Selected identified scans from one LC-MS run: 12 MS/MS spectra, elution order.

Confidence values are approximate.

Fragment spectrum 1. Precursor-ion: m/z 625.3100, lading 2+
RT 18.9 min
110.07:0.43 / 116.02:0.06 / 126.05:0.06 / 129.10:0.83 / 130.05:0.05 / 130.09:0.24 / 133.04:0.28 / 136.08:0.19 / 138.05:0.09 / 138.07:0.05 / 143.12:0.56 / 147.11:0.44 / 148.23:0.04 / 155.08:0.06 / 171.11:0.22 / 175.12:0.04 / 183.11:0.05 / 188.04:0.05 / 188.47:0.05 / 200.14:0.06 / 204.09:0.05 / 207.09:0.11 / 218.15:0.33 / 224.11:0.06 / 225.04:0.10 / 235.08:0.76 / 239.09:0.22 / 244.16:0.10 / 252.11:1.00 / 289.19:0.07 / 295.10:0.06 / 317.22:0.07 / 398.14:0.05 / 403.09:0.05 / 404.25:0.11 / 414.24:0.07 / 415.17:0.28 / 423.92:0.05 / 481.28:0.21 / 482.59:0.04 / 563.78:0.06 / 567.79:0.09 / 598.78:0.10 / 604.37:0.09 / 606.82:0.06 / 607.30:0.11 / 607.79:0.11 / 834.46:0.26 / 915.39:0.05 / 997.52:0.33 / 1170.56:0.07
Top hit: NHYTESISVAK at M+1
Estimated confidence: 90%
Monoisotopic mass: 1247.6146 Da
Bonds covered: 8 of 10
Source protein: Sialidase-1 (NEU1, Q99519)
Protein's organism: Homo sapiens
Neutral mass: 1248.605 Da (M+1 peak)
Identified fragments:
* 147.11 = y1
* 218.15 = y2
* 317.22 = y3
* 404.25 = y4
* 604.37 = y6
* 834.46 = y8
* 997.52 = y9
* 567.79 = y10++
* 252.11 = b2
* 415.17 = b3
* 129.10 = y1-H2O
* 130.09 = y1-NH3
* 200.14 = y2-H2O
* 235.08 = b2-NH3
* 398.14 = b3-NH3
* 915.39 = b8-NH3
* 224.11 = a2
* 143.12 = int(VA-CO)
* 171.11 = int(VA)
* 110.07 = immonium H
* 136.08 = immonium Y

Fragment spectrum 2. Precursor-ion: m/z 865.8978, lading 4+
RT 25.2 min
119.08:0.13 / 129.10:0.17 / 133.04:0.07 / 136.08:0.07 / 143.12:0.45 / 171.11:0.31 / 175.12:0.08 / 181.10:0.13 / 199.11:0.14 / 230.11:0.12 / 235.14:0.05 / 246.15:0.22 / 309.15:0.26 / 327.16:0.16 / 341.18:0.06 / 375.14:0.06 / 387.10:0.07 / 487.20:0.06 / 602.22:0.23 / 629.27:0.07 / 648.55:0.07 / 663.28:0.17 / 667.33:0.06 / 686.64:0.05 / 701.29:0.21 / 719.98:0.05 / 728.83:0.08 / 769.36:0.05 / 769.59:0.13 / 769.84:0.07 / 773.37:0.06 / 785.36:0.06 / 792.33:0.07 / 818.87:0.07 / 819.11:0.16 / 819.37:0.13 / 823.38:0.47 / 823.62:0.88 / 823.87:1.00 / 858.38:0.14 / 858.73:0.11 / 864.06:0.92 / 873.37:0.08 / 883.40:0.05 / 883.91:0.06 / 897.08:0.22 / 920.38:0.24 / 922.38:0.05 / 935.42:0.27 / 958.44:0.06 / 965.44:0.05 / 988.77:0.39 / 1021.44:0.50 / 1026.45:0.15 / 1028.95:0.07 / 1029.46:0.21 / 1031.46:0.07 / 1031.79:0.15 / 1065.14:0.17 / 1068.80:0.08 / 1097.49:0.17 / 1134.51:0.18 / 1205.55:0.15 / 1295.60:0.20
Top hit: AVPTQC(cam)DVPPNSRFDC(cam)APDKAITQEQC(cam)EAR
Estimated confidence: 99%
Monoisotopic mass: 3459.5606 Da
Bonds covered: 19 of 29
Source protein: Lysosomal alpha-glucosidase (GAA, P10253)
Protein's organism: Homo sapiens
Neutral mass: 3459.562 Da
Identified fragments:
* 175.12 = y1
* 246.15 = y2
* 663.28 = y5
* 792.33 = y6
* 920.38 = y7
* 1021.44 = y8
* 1134.51 = y9
* 1205.55 = y10
* 667.33 = y11++
* 773.37 = y13++
* 1295.60 = y22++
* 864.06 = y22+++
* 897.08 = y23+++
* 935.42 = y24+++
* 988.77 = y25+++
* 1031.46 = y26+++
* 1065.14 = y27+++
* 1097.49 = y28+++
* 171.11 = b2
* 785.36 = b14++
* 1029.46 = b27+++
* 143.12 = a2
* 181.10 = int(PT-H2O)
* 199.11 = int(PT)
* 230.11 = int(TQ)
* 309.15 = int(PPN)
* 327.16 = int(PTQ)
* 341.18 = int(PDK)
* 487.20 = int(PTQC(cam))
* 602.22 = int(PTQC(cam)D)
* 701.29 = int(PTQC(cam)DV)
* 133.04 = immonium C(cam)
* 1031.79 = y26+++ M+1

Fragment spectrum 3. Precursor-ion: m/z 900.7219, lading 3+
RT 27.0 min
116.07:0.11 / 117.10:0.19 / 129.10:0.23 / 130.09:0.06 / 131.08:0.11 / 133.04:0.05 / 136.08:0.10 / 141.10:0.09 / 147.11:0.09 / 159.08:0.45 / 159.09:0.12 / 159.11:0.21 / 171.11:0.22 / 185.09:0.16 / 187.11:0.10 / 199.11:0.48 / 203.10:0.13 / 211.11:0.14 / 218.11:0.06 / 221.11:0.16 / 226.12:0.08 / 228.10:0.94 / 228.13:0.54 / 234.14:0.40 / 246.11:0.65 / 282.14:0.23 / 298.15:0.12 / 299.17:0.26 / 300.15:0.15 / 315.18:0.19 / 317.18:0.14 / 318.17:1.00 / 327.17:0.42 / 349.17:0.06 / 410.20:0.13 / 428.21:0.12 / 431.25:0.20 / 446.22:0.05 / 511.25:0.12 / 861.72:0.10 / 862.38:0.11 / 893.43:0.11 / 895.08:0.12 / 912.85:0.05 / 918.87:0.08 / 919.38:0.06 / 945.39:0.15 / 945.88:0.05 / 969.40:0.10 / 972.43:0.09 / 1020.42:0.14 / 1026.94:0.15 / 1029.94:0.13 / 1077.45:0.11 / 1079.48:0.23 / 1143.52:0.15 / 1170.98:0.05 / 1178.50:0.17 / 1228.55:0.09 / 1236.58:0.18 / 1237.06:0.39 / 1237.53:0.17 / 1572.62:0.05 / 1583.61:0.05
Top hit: TGSVTTTYC(cam)C(cam)NQDHC(cam)NKIELPTT
Estimated confidence: 90%
Monoisotopic mass: 2699.1626 Da
Bonds covered: 10 of 22
Source protein: TGF-beta receptor type-1 (TGFBR1, P36897)
Protein's organism: Homo sapiens
Neutral mass: 2699.144 Da
Identified fragments:
* 221.11 = y2
* 318.17 = y3
* 431.25 = y4
* 945.39 = y15++
* 1026.94 = y16++
* 1077.45 = y17++
* 1178.50 = y19++
* 159.08 = b2
* 246.11 = b3
* 446.22 = b5
* 203.10 = y2-H2O
* 300.15 = y3-H2O
* 228.10 = b3-H2O
* 327.17 = b4-H2O
* 428.21 = b5-H2O
* 131.08 = a2
* 218.11 = a3
* 159.11 = int(SV-CO)
* 171.11 = int(PT-CO)
* 187.11 = int(SV)
* 199.11 = int(PT)
* 133.04 = immonium C(cam)
* 136.08 = immonium Y

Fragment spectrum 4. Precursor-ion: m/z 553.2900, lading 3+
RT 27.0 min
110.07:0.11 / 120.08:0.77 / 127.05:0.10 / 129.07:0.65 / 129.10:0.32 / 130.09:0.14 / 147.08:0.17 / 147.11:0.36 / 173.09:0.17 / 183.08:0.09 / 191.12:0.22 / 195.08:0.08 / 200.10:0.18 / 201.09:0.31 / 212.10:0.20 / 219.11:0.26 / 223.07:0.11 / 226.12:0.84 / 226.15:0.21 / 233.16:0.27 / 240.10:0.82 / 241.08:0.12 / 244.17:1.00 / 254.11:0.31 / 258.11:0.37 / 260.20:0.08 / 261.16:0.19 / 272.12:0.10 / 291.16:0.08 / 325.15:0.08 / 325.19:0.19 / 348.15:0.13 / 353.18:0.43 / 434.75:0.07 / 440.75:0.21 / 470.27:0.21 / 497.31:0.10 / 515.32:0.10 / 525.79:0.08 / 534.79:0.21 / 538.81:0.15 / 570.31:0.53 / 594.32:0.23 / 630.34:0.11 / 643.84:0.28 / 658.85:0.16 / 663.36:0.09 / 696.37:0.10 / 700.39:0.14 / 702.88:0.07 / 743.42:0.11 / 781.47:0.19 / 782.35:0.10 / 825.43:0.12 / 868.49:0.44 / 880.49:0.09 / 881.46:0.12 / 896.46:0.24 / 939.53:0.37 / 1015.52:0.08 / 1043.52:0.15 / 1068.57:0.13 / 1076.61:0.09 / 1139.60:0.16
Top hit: EQLFAEASGARPGVPK at M+1
Estimated confidence: 90%
Monoisotopic mass: 1655.8631 Da
Bonds covered: 10 of 15
Source protein: von Willebrand factor A domain-containing protein 1 (VWA1, Q6PCB0)
Protein's organism: Homo sapiens
Neutral mass: 1656.848 Da (M+1 peak)
Identified fragments:
* 147.11 = y1
* 244.17 = y2
* 497.31 = y5
* 781.47 = y8
* 868.49 = y9
* 434.75 = y9++
* 939.53 = y10
* 470.27 = y10++
* 1068.57 = y11
* 534.79 = y11++
* 1139.60 = y12
* 570.31 = y12++
* 643.84 = y13++
* 700.39 = y14++
* 258.11 = b2
* 129.10 = y1-H2O
* 130.09 = y1-NH3
* 226.15 = y2-H2O
* 525.79 = y11-H2O++
* 240.10 = b2-H2O
* 241.08 = b2-NH3
* 353.18 = b3-H2O
* 129.07 = int(GA)
* 173.09 = int(AE-CO)
* 183.08 = int(AE-H2O)
* 191.12 = int(FA-CO)
* 201.09 = int(AE)
* 219.11 = int(FA)
* 233.16 = int(LF-CO)
* 254.11 = int(AEA-H2O)
* 261.16 = int(LF)
* 272.12 = int(AEA)
* 348.15 = int(FAE)
* 120.08 = immonium F

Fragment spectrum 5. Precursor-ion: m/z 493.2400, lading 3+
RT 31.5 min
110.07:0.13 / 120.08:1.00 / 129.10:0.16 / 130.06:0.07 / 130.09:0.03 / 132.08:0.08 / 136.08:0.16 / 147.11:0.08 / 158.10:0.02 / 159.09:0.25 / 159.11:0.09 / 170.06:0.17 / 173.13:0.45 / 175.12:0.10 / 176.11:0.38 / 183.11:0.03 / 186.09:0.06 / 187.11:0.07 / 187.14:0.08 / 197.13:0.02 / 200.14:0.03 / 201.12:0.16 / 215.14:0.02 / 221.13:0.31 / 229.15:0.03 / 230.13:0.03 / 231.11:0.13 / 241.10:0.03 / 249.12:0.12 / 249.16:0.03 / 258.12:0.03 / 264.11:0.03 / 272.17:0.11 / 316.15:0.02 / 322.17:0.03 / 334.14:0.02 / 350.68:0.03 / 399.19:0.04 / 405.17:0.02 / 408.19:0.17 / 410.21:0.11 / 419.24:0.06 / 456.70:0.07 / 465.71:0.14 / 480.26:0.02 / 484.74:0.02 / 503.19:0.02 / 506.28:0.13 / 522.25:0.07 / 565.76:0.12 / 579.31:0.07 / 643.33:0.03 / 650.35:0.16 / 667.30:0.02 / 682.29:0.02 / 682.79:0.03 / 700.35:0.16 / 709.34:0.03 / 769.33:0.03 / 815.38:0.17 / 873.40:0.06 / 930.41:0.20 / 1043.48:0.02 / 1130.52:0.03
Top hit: FTVSLDN(deam)GHSFPR
Estimated confidence: 99%
Monoisotopic mass: 1476.6997 Da
Bonds covered: 11 of 12
Source protein: Sushi domain-containing protein 2 (SUSD2, Q9UGT4)
Protein's organism: Homo sapiens
Neutral mass: 1476.698 Da
Identified fragments:
* 175.12 = y1
* 272.17 = y2
* 419.24 = y3
* 506.28 = y4
* 643.33 = y5
* 322.17 = y5++
* 700.35 = y6
* 350.68 = y6++
* 815.38 = y7
* 408.19 = y7++
* 930.41 = y8
* 465.71 = y8++
* 1043.48 = y9
* 522.25 = y9++
* 1130.52 = y10
* 565.76 = y10++
* 249.12 = b2
* 399.19 = y7-H2O++
* 456.70 = y8-H2O++
* 231.11 = b2-H2O
* 221.13 = a2
* 159.11 = int(VS-CO)
* 173.13 = int(TV-CO)
* 183.11 = int(TV-H2O)
* 187.11 = int(VS)
* 201.12 = int(TV)
* 316.15 = int(SLD)
* 110.07 = immonium H
* 120.08 = immonium F

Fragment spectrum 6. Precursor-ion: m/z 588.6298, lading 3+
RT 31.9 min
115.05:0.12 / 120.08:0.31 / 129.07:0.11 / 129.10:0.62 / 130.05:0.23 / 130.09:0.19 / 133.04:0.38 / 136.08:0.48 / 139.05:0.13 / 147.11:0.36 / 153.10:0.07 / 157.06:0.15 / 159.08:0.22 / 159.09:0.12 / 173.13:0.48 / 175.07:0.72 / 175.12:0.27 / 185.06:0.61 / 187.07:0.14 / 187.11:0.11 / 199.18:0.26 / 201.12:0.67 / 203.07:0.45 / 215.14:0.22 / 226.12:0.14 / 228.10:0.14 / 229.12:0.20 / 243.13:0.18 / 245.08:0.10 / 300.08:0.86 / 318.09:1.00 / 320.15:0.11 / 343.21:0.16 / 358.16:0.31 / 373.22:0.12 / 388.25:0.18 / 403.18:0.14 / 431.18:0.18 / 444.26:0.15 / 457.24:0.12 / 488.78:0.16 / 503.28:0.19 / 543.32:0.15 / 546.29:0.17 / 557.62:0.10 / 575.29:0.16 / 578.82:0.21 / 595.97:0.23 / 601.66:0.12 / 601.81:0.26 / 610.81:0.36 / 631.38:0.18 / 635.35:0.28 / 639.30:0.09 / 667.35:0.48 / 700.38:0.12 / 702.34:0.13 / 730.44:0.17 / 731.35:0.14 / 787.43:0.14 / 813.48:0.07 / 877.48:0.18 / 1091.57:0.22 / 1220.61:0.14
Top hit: DSDIIEDVM(ox)VKDLQK
Estimated confidence: 99%
Monoisotopic mass: 1762.8659 Da
Bonds covered: 12 of 14
Source protein: Endonuclease domain-containing 1 protein (ENDOD1, O94919)
Protein's organism: Homo sapiens
Neutral mass: 1762.868 Da
Identified fragments:
* 147.11 = y1
* 388.25 = y3
* 503.28 = y4
* 631.38 = y5
* 730.44 = y6
* 877.48 = y7
* 488.78 = y8++
* 1091.57 = y9
* 546.29 = y9++
* 1220.61 = y10
* 610.81 = y10++
* 667.35 = y11++
* 203.07 = b2
* 318.09 = b3
* 431.18 = b4
* 129.10 = y1-H2O
* 130.09 = y1-NH3
* 813.48 = y7-CH4SO
* 601.81 = y10-H2O++
* 635.35 = y11-CH4SO++
* 185.06 = b2-H2O
* 300.08 = b3-H2O
* 175.07 = a2
* 403.18 = a4
* 201.12 = int(DI-CO)
* 215.14 = int(IE-CO)
* 229.12 = int(DI)
* 243.13 = int(IE)
* 245.08 = int(ED)
* 358.16 = int(IED)

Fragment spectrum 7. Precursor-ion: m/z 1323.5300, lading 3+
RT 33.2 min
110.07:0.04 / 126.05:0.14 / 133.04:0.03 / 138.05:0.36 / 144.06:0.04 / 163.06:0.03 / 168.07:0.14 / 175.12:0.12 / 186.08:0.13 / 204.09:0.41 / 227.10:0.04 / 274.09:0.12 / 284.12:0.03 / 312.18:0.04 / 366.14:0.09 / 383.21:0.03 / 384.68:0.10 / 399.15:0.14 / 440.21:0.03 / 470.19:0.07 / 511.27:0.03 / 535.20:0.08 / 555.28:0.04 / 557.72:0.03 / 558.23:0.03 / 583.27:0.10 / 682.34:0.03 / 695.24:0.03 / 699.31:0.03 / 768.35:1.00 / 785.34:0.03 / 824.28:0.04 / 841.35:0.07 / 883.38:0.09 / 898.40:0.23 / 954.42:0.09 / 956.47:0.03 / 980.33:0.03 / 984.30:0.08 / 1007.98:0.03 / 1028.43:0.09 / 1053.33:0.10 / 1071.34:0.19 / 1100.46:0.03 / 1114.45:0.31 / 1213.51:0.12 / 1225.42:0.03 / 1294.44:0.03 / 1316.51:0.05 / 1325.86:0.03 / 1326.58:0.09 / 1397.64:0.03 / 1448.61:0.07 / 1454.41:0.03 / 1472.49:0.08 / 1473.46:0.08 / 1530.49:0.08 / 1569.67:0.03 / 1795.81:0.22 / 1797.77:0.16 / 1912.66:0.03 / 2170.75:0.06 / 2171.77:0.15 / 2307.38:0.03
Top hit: (ac)-DGWHC(cam)EC(cam)SPGSC(cam)GPGLDC(cam)VPEGDALVC(cam)ADPC(cam)QAHR
Estimated confidence: 90%
Monoisotopic mass: 3967.5535 Da
Bonds covered: 13 of 34
Source protein: Uromodulin (UMOD, P07911)
Protein's organism: Homo sapiens
Neutral mass: 3967.568 Da
Identified fragments:
* 175.12 = y1
* 312.18 = y2
* 383.21 = y3
* 511.27 = y4
* 768.35 = y6
* 384.68 = y6++
* 883.38 = y7
* 954.42 = y8
* 1114.45 = y9
* 557.72 = y9++
* 1213.51 = y10
* 1326.58 = y11
* 1397.64 = y12
* 699.31 = y12++
* 1569.67 = y14
* 785.34 = y14++
* 1795.81 = y16
* 898.40 = y16++
* 841.35 = y15-NH3++
* 227.10 = int(PE)
* 284.12 = int(PEG)
* 399.15 = int(PEGD)
* 470.19 = int(PEGDA)
* 583.27 = int(PEGDAL)
* 110.07 = immonium H
* 133.04 = immonium C(cam)
* 558.23 = y9++ M+1

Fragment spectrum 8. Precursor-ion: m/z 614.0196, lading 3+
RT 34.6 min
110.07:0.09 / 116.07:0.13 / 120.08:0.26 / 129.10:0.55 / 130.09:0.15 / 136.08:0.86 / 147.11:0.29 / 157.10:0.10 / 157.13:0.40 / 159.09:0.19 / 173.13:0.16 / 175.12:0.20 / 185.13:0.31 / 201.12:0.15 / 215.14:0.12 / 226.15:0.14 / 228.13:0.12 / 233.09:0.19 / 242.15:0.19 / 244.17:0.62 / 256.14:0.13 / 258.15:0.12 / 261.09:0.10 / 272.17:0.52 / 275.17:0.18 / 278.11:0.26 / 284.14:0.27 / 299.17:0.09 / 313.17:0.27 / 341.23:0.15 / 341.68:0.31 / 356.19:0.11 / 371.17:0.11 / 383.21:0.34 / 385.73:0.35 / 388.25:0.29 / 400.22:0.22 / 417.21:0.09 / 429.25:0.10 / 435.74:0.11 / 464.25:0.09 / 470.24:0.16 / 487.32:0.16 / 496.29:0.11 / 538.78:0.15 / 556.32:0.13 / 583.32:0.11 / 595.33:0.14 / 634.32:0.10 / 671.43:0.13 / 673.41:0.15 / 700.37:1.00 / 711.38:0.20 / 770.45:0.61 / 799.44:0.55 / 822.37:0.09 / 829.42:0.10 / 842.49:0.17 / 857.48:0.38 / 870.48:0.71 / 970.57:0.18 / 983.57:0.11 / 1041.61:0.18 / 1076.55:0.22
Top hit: RAISQSGVALSPWVIQK
Estimated confidence: 99%
Monoisotopic mass: 1839.0367 Da
Bonds covered: 12 of 16
Source protein: Bile salt-activated lipase (CEL, P19835)
Protein's organism: Homo sapiens
Neutral mass: 1839.037 Da
Identified fragments:
* 147.11 = y1
* 275.17 = y2
* 388.25 = y3
* 487.32 = y4
* 244.17 = y4++
* 673.41 = y5
* 770.45 = y6
* 385.73 = y6++
* 857.48 = y7
* 429.25 = y7++
* 970.57 = y8
* 1041.61 = y9
* 341.23 = b3
* 556.32 = b5
* 700.37 = b7
* 799.44 = b8
* 400.22 = b8++
* 870.48 = b9
* 435.74 = b9++
* 983.57 = b10
* 129.10 = y1-H2O
* 130.09 = y1-NH3
* 258.15 = y2-NH3
* 313.17 = b6-H2O++
* 341.68 = b7-H2O++
* 842.49 = a9
* 157.10 = int(GV)
* 157.13 = int(AI-CO)
* 173.13 = int(IS-CO)
* 185.13 = int(AI)
* 201.12 = int(IS)
* 228.13 = int(GVA)
* 242.15 = int(IQ)
* 256.14 = int(PW-CO)
* 284.14 = int(PW)
* 371.17 = int(SPW)
* 383.21 = int(PWV)
* 470.24 = int(SPWV)
* 496.29 = int(PWVI)
* 159.09 = immonium W

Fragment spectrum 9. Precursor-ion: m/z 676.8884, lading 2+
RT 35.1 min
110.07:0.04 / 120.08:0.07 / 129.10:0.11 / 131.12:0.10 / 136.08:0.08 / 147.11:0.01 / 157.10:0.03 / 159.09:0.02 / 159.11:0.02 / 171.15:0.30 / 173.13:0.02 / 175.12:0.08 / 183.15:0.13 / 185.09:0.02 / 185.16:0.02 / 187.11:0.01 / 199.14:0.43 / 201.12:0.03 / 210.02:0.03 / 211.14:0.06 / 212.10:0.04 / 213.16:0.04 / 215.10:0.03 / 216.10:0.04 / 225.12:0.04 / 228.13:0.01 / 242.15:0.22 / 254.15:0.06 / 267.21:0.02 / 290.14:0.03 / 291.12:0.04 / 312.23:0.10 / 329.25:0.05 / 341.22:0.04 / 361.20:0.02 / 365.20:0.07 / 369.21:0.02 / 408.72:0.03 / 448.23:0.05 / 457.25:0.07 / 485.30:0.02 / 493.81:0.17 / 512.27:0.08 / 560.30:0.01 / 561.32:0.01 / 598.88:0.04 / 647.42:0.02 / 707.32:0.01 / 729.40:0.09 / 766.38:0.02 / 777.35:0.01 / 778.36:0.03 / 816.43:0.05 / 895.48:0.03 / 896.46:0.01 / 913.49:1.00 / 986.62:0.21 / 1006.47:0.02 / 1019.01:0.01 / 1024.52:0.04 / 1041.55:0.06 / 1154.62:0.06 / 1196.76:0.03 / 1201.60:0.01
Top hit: VVLQPSPALSWR
Estimated confidence: 99%
Monoisotopic mass: 1351.7612 Da
Bonds covered: 9 of 11
Source protein: Lysosomal alpha-glucosidase (GAA, P10253)
Protein's organism: Homo sapiens
Neutral mass: 1351.762 Da
Identified fragments:
* 175.12 = y1
* 361.20 = y2
* 448.23 = y3
* 561.32 = y4
* 729.40 = y6
* 365.20 = y6++
* 816.43 = y7
* 408.72 = y7++
* 913.49 = y8
* 457.25 = y8++
* 1041.55 = y9
* 1154.62 = y10
* 199.14 = b2
* 312.23 = b3
* 895.48 = y8-H2O
* 896.46 = y8-NH3
* 1024.52 = y9-NH3
* 512.27 = y9-H2O++
* 171.15 = a2
* 157.10 = int(PS-CO)
* 173.13 = int(LS-CO)
* 185.09 = int(PS)
* 185.16 = int(VL-CO)
* 201.12 = int(LS)
* 213.16 = int(VL)
* 242.15 = int(LQ)
* 341.22 = int(VLQ)
* 369.21 = int(SPAL)
* 159.09 = immonium W

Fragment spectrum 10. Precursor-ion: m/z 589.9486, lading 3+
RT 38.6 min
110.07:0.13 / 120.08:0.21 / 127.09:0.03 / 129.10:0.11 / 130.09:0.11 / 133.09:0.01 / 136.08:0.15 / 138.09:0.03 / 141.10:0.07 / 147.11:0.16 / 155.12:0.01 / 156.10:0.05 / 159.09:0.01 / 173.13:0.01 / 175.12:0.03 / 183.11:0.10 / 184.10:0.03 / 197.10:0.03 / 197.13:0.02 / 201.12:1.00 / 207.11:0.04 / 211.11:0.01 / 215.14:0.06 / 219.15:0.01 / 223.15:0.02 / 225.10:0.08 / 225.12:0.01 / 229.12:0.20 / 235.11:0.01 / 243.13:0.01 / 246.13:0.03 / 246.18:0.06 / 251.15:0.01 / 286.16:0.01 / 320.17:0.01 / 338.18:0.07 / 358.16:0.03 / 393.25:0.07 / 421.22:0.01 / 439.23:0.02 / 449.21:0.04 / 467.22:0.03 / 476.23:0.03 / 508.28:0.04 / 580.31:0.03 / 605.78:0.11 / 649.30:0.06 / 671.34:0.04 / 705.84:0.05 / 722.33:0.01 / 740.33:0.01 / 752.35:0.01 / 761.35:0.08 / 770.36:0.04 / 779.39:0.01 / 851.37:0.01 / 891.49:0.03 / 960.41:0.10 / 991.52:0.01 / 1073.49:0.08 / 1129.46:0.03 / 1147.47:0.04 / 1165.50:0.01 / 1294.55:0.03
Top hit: DLELSHLC(cam)EYDFVK
Estimated confidence: 99%
Monoisotopic mass: 1766.8185 Da
Bonds covered: 11 of 13
Source protein: Mannan-binding lectin serine protease 2 (MASP2, O00187)
Protein's organism: Homo sapiens
Neutral mass: 1766.824 Da
Identified fragments:
* 147.11 = y1
* 246.18 = y2
* 393.25 = y3
* 197.13 = y3++
* 508.28 = y4
* 671.34 = y5
* 960.41 = y7
* 1073.49 = y8
* 605.78 = y9++
* 649.30 = y10++
* 705.84 = y11++
* 770.36 = y12++
* 229.12 = b2
* 358.16 = b3
* 129.10 = y1-H2O
* 130.09 = y1-NH3
* 246.13 = y4-NH3++
* 761.35 = y12-H2O++
* 211.11 = b2-H2O
* 201.12 = a2
* 197.10 = int(SH-CO)
* 215.14 = int(LE-CO)
* 223.15 = int(HL-CO)
* 225.10 = int(SH)
* 225.12 = int(LE-H2O)
* 243.13 = int(LE)
* 251.15 = int(HL)
* 320.17 = int(LSH-H2O)
* 338.18 = int(LSH)
* 467.22 = int(ELSH)
* 110.07 = immonium H
* 120.08 = immonium F
* 136.08 = immonium Y

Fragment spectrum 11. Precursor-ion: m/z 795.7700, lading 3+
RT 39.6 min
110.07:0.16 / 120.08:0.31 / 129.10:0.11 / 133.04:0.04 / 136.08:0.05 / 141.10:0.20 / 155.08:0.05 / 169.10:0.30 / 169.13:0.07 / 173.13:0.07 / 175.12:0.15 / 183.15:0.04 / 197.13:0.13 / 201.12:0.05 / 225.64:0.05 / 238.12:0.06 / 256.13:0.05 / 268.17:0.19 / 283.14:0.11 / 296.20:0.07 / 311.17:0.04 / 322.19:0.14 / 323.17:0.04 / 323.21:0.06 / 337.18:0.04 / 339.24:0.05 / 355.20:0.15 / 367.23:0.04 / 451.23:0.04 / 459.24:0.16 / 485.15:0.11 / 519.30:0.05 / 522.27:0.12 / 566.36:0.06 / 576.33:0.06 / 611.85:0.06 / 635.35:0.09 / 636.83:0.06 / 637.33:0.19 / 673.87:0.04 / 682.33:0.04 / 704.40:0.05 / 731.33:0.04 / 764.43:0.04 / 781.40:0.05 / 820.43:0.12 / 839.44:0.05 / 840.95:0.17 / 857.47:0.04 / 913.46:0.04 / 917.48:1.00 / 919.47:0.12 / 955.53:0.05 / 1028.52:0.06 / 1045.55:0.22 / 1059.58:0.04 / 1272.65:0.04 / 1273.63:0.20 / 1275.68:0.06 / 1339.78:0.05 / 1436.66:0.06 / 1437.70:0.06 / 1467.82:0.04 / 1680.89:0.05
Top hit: APVVSIHPPQLTVQPGQLAEFR at M+1
Estimated confidence: 85%
Other possibilities: APVVSIHPPQ(deam)LTVQPGQLAEFR - 5%
The extra dalton could be deamidation or an isotope peak.
Monoisotopic mass: 2383.3012 Da
Bonds covered: 12 of 21
Source protein: Basement membrane-specific heparan sulfate proteoglycan core protein (HSPG2, P98160)
Protein's organism: Homo sapiens
Neutral mass: 2384.288 Da (M+1 peak)
Identified fragments (top candidate):
* 175.12 = y1
* 322.19 = y2
* 451.23 = y3
* 522.27 = y4
* 635.35 = y5
* 820.43 = y7
* 917.48 = y8
* 459.24 = y8++
* 1045.55 = y9
* 1680.89 = y15
* 840.95 = y15++
* 169.10 = b2
* 268.17 = b3
* 367.23 = b4
* 704.40 = b7
* 1339.78 = b13
* 1467.82 = b14
* 1028.52 = y9-NH3
* 611.85 = b12-H2O++
* 141.10 = a2
* 339.24 = a4
* 155.08 = int(PG)
* 169.13 = int(PV-CO)
* 173.13 = int(SI-CO)
* 197.13 = int(PV)
* 201.12 = int(SI)
* 283.14 = int(QPG)
* 296.20 = int(PVV)
* 323.17 = int(PPQ)
* 110.07 = immonium H
* 120.08 = immonium F

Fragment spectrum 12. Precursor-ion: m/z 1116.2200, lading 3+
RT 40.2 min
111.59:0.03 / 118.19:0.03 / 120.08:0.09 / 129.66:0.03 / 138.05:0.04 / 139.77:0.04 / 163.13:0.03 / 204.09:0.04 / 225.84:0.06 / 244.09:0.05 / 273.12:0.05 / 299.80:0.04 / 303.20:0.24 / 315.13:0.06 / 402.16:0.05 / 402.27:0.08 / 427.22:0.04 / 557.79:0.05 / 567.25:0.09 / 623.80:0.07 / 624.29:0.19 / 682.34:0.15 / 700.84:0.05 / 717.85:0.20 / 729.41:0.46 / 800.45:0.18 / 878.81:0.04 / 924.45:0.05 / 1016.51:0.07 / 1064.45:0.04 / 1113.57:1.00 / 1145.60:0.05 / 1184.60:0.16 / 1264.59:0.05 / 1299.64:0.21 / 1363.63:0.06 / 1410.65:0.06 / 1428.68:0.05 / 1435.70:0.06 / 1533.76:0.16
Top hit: AFNNKGDGPYSLVAVINSAQ(deam)DAPSEAPTEVGVK
Estimated confidence: 85%
Monoisotopic mass: 3345.6365 Da
Bonds covered: 14 of 32
Source protein: Contactin-1 (CNTN1, Q12860)
Protein's organism: Homo sapiens
Neutral mass: 3345.638 Da
Identified fragments:
* 303.20 = y3
* 402.27 = y4
* 729.41 = y7
* 800.45 = y8
* 1016.51 = y10
* 1113.57 = y11
* 1184.60 = y12
* 1299.64 = y13
* 1428.68 = y14
* 1264.59 = b12
* 682.34 = b13++
* 717.85 = b14++
* 1533.76 = b15
* 924.45 = b18++
* 1410.65 = y14-H2O
* 567.25 = b11-H2O++
* 623.80 = b12-H2O++
* 624.29 = b12-NH3++
* 273.12 = int(NSA)
* 402.16 = int(NSAQ(deam))
* 427.22 = int(PTEV)
* 120.08 = immonium F

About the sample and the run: Source species: Homo sapiens. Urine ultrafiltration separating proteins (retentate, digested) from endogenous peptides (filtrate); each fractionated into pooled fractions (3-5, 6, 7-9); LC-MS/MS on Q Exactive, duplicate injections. Recorded for this sample: material: urine; clinical group: healthy; extract: protein fraction (ultrafiltration retentate, digested); fraction: fraction 6; method: LC-MS/MS, Q Exactive. Method used for fragmentation: HCD.